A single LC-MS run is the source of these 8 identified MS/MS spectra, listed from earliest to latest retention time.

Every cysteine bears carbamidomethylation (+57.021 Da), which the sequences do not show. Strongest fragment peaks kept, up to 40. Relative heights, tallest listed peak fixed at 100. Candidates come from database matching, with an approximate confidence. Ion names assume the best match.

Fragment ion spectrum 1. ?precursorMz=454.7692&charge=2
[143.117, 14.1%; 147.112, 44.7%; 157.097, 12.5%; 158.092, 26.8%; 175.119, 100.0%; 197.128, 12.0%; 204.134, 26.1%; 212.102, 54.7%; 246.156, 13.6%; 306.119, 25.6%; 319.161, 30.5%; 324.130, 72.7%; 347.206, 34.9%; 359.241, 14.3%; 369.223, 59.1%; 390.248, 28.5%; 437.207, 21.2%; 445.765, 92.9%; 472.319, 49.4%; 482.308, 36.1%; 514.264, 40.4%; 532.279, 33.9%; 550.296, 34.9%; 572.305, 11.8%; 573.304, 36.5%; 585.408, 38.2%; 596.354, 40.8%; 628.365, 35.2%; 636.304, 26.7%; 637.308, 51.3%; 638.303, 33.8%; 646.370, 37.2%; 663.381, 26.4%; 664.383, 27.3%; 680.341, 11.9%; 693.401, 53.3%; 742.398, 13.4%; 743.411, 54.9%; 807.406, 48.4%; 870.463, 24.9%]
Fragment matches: 175.12 y1 +R, 359.24 y3 +AL, 472.32 y4 +L, 585.41 y5 +I, 324.13 b3 +GHE, 437.21 b4 +I, 550.30 b5 +L, 158.09 y1-NH3, 306.12 b3-H2O, 532.28 b5-H2O, 445.77 p-H2O++
Peptide call: GHEILALR
P(correct): 95%
Not ruled out: none close
Order not shown by the fragments: G1-E3, A6-L7

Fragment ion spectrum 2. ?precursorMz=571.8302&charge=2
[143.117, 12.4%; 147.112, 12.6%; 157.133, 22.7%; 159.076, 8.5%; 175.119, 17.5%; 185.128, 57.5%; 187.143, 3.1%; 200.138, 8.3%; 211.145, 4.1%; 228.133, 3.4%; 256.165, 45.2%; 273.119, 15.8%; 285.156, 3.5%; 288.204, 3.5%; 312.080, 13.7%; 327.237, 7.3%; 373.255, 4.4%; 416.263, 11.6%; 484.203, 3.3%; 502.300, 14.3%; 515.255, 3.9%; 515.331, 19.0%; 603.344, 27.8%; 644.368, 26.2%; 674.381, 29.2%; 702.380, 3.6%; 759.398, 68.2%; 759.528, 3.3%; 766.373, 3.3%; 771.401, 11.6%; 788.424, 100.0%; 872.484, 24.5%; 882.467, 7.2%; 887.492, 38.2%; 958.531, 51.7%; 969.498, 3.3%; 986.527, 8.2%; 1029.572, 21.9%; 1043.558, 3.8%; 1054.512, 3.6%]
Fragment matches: 175.12 y1 +R, 373.26 y3 +VV, 502.30 y4 +E, 603.34 y5 +T, 674.38 y6 +A, 788.42 y7 +N, 887.49 y8 +V, 958.53 y9 +A, 1029.57 y10 +A, 185.13 b2 +IA, 256.17 b3 +A, 771.40 y7-NH3, 157.13 a2, 285.16 int. AVN
Peptide call: IAAVNATEVVR
P(correct): 99%
Not ruled out: none close
Order not shown by the fragments: none
Further peaks fit a co-eluting peptide: TGNLDEVQIR (2+), giving 159.08 b2, 273.12 b3, 288.20 y2, 416.26 y3, 515.33 y4, 644.37 y5, 759.40 y6, 872.48 y7, 986.53 y8

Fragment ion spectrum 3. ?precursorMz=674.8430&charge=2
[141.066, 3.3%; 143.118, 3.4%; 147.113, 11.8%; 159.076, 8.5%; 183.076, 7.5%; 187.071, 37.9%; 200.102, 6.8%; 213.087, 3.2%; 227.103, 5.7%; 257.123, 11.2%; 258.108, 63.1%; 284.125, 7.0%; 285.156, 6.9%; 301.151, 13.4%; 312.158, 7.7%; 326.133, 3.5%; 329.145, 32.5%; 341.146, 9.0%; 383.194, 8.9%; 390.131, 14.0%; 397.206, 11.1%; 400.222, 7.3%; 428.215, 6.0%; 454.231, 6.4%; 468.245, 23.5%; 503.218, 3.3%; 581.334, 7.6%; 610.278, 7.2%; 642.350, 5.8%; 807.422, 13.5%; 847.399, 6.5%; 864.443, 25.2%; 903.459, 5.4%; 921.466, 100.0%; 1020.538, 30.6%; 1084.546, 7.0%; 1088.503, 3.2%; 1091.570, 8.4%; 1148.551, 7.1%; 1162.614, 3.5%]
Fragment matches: 147.11 y1 +K, 397.21 y3 +SY, 468.25 y4 +A, 581.33 y5 +I, 807.42 y7 +PE, 864.44 y8 +G, 921.47 y9 +G, 1020.54 y10 +V, 1091.57 y11 +A, 1162.61 y12 +A, 187.07 b2 +GE, 258.11 b3 +A, 329.15 b4 +A, 428.22 b5 +V, 903.46 y9-H2O, 159.08 a2, 301.15 a4, 400.22 a5, 227.10 int. PE, 284.13 int. GPE, 285.16 int. AVGG, 341.15 int. GGPE
Peptide call: GEAAVGGPEIASYK
P(correct): 99%
Not ruled out: none close
Order not shown by the fragments: G1-E2, P8-E9, S12-Y13

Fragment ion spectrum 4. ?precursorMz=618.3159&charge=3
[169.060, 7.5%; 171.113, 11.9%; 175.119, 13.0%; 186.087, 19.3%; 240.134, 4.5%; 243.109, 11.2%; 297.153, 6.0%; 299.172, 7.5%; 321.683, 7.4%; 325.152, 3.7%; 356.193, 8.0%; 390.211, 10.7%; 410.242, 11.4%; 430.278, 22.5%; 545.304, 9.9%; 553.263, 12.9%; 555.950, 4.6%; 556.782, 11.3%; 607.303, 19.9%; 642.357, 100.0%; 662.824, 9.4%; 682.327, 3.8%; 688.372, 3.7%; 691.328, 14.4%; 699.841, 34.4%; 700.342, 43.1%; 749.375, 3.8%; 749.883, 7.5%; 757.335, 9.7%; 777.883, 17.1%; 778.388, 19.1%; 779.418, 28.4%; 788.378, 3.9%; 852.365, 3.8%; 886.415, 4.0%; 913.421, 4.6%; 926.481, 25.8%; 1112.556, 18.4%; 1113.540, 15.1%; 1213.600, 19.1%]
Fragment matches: 175.12 y1 +R, 430.28 y4 +ALA, 545.30 y5 +D, 642.36 y6 +P, 321.68 y6++, 779.42 y7 +H, 390.21 y7++, 926.48 y8 +F, 1112.56 y10 +GE, 556.78 y10++, 1213.60 y11 +T, 607.30 y11++, 699.84 y13++ +GQ, 749.38 y14++ +V, 777.88 y15++ +G, 171.11 b2 +LG, 299.17 b3 +Q, 356.19 b4 +G, 662.82 y12-NH3++, 691.33 y13-NH3++, 186.09 int. GQ, 243.11 int. GQG, 700.34 y13++ 13C, 778.39 y15++ 13C
Peptide call: LGQGVGQTGEFHPDALAR
P(correct): 99%
Not ruled out: none close
Order not shown by the fragments: L1-G2, G6-Q7, G9-E10, A15-A17

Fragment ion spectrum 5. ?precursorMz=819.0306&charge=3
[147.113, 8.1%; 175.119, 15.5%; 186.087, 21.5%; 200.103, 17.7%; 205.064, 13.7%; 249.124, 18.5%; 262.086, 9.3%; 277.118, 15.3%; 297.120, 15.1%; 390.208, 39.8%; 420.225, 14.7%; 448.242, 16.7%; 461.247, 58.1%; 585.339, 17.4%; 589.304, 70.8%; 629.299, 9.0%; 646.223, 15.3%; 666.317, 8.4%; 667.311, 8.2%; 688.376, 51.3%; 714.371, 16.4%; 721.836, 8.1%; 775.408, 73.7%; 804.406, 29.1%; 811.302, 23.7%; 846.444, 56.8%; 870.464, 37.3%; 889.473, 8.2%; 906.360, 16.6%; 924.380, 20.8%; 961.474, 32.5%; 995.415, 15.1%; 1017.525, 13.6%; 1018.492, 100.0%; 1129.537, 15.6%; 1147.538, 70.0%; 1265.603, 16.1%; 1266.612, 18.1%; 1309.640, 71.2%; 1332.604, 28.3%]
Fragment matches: 175.12 y1 +R, 390.21 y4 +GGT, 461.25 y5 +A, 589.30 y6 +Q, 688.38 y7 +V, 775.41 y8 +S, 846.44 y9 +A, 961.47 y10 +D, 1018.49 y11 +G, 1147.54 y12 +E, 1332.60 y14 +GQ, 205.06 b2 +GM(ox), 262.09 b3 +G, 811.30 b8, 924.38 b9 +I, 995.42 b10 +A, 1129.54 y12-H2O, 629.30 y13-H2O++, 721.84 y15-H2O++, 906.36 b9-H2O, 186.09 int. QG, 200.10 int. AQ, 249.12 int. EF-CO, 277.12 int. EF
Peptide call: GM(ox)GASDEFIAQGQEGDASVQAGGTR
P(correct): 99%
Not ruled out: none close
Order not shown by the fragments: G1-M2, A4-F8, G12-Q13, G22-T24
Further peaks fit a co-eluting peptide: IGTVTM(ox)NVGEAVTAEK (2+), giving 147.11 y1, 448.24 y4, 804.41 y8, 1017.53 y10, 1265.60 y12

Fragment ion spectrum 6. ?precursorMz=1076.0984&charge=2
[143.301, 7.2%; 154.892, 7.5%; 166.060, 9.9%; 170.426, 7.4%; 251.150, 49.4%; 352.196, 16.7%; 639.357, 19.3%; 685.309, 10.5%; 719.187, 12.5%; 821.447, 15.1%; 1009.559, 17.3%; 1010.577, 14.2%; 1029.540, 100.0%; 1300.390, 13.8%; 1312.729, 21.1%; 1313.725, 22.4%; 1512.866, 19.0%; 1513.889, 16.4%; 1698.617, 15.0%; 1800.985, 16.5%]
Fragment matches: 1029.54 y9, 1312.73 y12 +AVI, 1512.87 y14 +TV, 251.15 b2 +IH, 352.20 b3 +T, 639.36 b6 +STV, 1009.56 b10, 821.45 b8-H2O, 1313.73 y12 13C
Peptide call: IHTSTVTVAVIPEVEVSEIK
P(correct): 90%
Not ruled out: none close
Order not shown by the fragments: I1-H2, S4-V6, T7-V8, A9-V10, P12-K20

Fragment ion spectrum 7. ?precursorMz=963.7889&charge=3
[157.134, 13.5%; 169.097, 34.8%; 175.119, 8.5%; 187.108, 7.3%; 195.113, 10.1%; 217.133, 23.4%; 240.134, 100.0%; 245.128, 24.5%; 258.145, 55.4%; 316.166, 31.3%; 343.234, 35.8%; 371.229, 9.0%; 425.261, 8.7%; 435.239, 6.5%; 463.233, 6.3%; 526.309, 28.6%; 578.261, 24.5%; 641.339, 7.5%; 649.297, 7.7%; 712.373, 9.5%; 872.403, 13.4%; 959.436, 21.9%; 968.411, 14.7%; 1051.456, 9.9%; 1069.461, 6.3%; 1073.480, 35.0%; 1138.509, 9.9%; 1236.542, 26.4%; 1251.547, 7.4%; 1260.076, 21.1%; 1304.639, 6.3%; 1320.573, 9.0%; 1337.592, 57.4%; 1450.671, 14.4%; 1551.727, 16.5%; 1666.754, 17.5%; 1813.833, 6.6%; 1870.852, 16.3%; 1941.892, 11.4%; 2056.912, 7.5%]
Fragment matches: 175.12 y1 +R, 425.26 y3 +HL, 526.31 y4 +T, 641.34 y5 +D, 712.37 y6 +A, 872.40 y7 +C, 959.44 y8 +S, 1073.48 y9 +N, 1236.54 y10 +Y, 1337.59 y11 +T, 1450.67 y12 +I, 1551.73 y13 +T, 1666.75 y14 +D, 1813.83 y15 +F, 1870.85 y16 +G, 1941.89 y17 +A, 2056.91 y18 +D, 1260.08 y22++, 187.11 b2 +VS, 258.15 b3 +A, 371.23 b4 +I, 1320.57 y11-NH3, 1251.55 y22-NH3++, 169.10 b2-H2O, 240.13 b3-H2O, 343.23 a4, 217.13 int. PF-CO, 245.13 int. PF, 316.17 int. PFA, 463.23 int. PFAF, 578.26 int. PFAFD, 649.30 int. PFAFDA
Peptide call: VSAIPFAFDAGFDTITYNSCADTHLR
P(correct): 99%
Not ruled out: none close
Order not shown by the fragments: V1-S2, P5-F8, H24-L25

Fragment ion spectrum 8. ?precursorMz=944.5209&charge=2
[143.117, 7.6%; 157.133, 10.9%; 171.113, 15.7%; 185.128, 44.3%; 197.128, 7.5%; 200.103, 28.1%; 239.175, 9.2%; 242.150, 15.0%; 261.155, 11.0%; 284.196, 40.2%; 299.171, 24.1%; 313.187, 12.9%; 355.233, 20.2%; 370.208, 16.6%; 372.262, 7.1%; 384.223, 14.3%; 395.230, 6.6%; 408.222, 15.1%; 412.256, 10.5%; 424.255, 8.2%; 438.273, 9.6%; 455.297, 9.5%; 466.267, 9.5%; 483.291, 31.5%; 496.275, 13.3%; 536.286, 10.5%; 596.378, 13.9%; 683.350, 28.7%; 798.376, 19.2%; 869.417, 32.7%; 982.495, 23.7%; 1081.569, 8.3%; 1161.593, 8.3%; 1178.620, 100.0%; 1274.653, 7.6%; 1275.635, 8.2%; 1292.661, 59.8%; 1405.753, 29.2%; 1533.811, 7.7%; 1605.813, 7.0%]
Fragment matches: 261.16 y2 +NK, 408.22 y3 +F, 536.29 y4 +Q, 683.35 y5 +F, 798.38 y6 +D, 869.42 y7 +A, 982.50 y8 +L, 1081.57 y9 +V, 1178.62 y10 +P, 1292.66 y11 +N, 1405.75 y12 +I, 1533.81 y13 +Q, 185.13 b2 +IA, 284.20 b3 +V, 355.23 b4 +A, 483.29 b5 +Q, 596.38 b6 +I, 1161.59 y10-NH3, 1274.65 y11-H2O, 1275.64 y11-NH3, 466.27 b5-NH3, 157.13 a2, 455.30 a5, 143.12 int. AV-CO, 171.11 int. AV, 197.13 int. PV, 200.10 int. AQ, 242.15 int. QI, 299.17 int. VAQ, 313.19 int. AQI, 370.21 int. AVAQ, 412.26 int. VAQI, 424.26 int. INPV, 496.28 int. PVLAD
Peptide call: IAVAQINPVLADFQFNK
P(correct): 99%
Not ruled out: none close
Order not shown by the fragments: I1-A2, N16-K17

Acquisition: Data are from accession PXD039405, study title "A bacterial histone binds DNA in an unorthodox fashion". Conditions of this sample: organism: Bdellovibrio bacteriovorus; material: cells; extract: whole cell extract; method: Q Exactive, HCD, 120 min gradient. The sample was digested using trypsin. Fragmentation was done with HCD.